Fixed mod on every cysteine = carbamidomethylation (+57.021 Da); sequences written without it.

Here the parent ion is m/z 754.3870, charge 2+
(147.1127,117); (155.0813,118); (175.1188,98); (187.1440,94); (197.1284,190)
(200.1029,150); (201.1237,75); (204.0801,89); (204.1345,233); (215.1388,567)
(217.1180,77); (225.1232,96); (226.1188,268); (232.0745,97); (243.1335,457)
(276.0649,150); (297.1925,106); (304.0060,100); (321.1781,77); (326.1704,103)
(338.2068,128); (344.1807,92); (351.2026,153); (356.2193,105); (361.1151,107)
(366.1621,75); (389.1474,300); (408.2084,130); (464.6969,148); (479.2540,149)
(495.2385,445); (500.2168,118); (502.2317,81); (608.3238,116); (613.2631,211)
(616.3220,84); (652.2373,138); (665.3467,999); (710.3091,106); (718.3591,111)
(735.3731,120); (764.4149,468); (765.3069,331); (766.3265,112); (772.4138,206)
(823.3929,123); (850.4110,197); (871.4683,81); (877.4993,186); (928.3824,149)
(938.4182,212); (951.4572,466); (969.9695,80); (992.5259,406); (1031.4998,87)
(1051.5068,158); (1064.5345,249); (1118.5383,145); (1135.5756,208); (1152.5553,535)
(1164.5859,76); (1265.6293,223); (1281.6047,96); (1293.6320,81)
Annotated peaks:
147.1127 y1
201.1237 internal-IS
215.1388 a2
217.1180 y2-NH3
225.1232 b2-H2O
243.1335 b2
276.0649 internal-CD
321.1781 y3
338.2068 b3-H2O
356.2193 b3
389.1474 internal-LCD
408.2084 y4
495.2385 y5
502.2317 internal-LLCD
608.3238 y6
613.2631 b5-H2O
665.3467 y7
764.4149 y8
877.4993 y9
992.5259 y10
1152.5553 y11
1265.6293 y12
Peptide matches:
* ELLCDLVGISSSSK, 0.99
Modifications: only the fixed ones; Elemental formula: C63H110N16O24S; Mass error: -0.3 ppm; Measured neutral mass: 1506.759 Da; Order taken from the database: E1-L2
Likely also present: GPAVGIDLGTTYSCVGVFQHGK (3+), giving b2 155.0813, y2 204.1345, b3 226.1188, y5 616.3220, y7 772.4138, y10 1118.5383, y11 1281.6047

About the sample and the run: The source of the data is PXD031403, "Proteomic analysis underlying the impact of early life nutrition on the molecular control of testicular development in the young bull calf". The sample material stems from Bos taurus. Experimental condition: material: testes parenchyma. Protein cleavage by trypsin. The measurements used Q Exactive as the mass spectrometer and HCD for fragmentation.